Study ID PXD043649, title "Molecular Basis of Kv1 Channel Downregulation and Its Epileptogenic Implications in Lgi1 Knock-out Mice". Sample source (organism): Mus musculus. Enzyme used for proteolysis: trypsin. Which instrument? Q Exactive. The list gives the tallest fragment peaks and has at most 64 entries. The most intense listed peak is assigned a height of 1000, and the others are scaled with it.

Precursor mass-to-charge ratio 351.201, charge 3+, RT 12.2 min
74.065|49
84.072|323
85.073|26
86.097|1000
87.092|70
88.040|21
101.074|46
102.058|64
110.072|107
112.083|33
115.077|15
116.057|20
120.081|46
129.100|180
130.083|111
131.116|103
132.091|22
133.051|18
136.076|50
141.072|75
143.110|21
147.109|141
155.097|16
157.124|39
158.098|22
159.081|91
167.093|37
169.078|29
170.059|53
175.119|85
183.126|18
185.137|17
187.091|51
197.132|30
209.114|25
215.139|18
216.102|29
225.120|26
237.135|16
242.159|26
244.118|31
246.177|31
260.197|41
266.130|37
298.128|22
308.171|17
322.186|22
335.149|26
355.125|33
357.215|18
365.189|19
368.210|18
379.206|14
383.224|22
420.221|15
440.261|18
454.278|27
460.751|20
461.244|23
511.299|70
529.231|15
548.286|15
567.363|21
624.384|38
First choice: LQGEIAH[Carbamidomethyl]VK, low, 50%; [Carbamidomethyl]-LQGEIAHVK, very low, 5%; something unlisted, low, 45%
Labelled peaks for the first candidate: Imm-L/I 86.10; Imm-H 110.07; b2-NH3 225.12; y2 246.18; y6-H2O^2+ 368.21; internal IAH[Carbamidomethyl] 379.21; y3 440.26; y8-H2O^2+ 460.75; y8-NH3^2+ 461.24; y4 511.30; y5 624.38